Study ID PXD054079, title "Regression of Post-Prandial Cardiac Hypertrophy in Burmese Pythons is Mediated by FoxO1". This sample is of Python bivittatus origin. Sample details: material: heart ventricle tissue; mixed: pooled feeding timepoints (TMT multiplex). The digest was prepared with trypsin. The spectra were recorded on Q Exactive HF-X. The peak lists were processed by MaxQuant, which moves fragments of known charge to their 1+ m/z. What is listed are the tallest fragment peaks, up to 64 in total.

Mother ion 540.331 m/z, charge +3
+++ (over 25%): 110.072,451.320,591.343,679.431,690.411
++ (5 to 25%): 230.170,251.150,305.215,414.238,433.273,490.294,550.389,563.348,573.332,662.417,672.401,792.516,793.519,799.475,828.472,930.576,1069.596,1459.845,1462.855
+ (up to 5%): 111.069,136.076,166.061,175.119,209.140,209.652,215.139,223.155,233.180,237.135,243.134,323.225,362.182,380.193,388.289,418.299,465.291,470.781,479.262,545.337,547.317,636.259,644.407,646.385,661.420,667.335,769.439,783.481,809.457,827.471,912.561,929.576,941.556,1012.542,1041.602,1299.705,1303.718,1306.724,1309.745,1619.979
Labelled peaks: {"451.320": "y1 +K[TMTpro]", "550.389": "y2 +V", "679.431": "y3 +E", "792.516": "y4 +L", "929.576": "y5 +H", "465.291": "y5++", "433.273": "b1 +[TMTpro]-Q", "490.294": "b2 +G", "591.343": "b3 +T", "690.411": "b4 +V", "827.471": "b5 +H", "414.238": "b5++", "470.781": "b6++ +L", "1069.596": "b7 +E", "661.420": "y3-H2O", "573.332": "b3-H2O", "672.401": "b4-H2O", "809.457": "b5-H2O", "563.348": "a3", "662.417": "a4", "799.475": "a5", "1041.602": "a7", "209.140": "internal VH-CO", "215.139": "internal LE-CO", "223.155": "internal HL-CO", "237.135": "internal VH", "243.134": "internal LE", "251.150": "internal HL", "362.182": "internal HLE-H2O", "380.193": "internal HLE", "479.262": "internal VHLE", "110.072": "immonium H", "305.215": "intact tag"}
First choice: [TMTpro]-QGTVHLEVK[TMTpro]
ID confidence: near certain, 99%
Lower-ranked matches: none
Chemical formula: C60[13C]14H125N15[15N]4O20
Monoisotopic mass: 1617.9699 Da
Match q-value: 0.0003
Measured neutral mass: 1617.971 Da
Residues the ladder does not order: none